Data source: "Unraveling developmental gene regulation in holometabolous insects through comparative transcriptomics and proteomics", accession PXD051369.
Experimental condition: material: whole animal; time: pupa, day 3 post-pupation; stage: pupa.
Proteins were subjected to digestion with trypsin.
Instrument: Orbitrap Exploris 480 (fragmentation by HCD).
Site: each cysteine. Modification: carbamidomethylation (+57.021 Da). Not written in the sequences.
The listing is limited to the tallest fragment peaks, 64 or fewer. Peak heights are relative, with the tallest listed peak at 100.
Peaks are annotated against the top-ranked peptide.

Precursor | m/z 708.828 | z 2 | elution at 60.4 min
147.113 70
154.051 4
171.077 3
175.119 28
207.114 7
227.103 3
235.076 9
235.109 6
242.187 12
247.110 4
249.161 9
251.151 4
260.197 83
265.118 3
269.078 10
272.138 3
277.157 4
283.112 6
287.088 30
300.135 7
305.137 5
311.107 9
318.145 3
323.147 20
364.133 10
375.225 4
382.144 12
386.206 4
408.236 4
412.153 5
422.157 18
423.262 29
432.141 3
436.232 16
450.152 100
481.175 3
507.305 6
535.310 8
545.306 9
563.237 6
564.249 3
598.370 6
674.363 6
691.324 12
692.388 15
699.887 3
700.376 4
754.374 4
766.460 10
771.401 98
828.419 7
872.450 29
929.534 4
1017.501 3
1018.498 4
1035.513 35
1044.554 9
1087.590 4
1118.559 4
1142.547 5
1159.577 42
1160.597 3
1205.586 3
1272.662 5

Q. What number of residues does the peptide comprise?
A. A total of 11 residues.

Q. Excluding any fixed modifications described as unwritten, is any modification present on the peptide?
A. Yes: oxidation on M3.

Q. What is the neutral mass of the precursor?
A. Mass (neutral) 1415.641 Da, computed as (m/z − 1.00728) × 2.

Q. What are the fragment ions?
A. 175.12 -> y1 | 207.11 -> a2 | 235.11 -> b2 | 318.15 -> b3-64 | 364.13 -> b3-18 | 382.14 -> b3 | 386.21 -> y6^2 | 412.15 -> int. M[+15.9949]YT | 545.31 -> y4 | 754.37 -> y6-17 | 771.40 -> y6 | 872.45 -> y7 | 1017.50 -> y8-18 | 1035.51 -> y8 | 1205.59 -> y10-64

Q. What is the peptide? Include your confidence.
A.
#1 FSM[+15.9949]YTPELQER: 0.99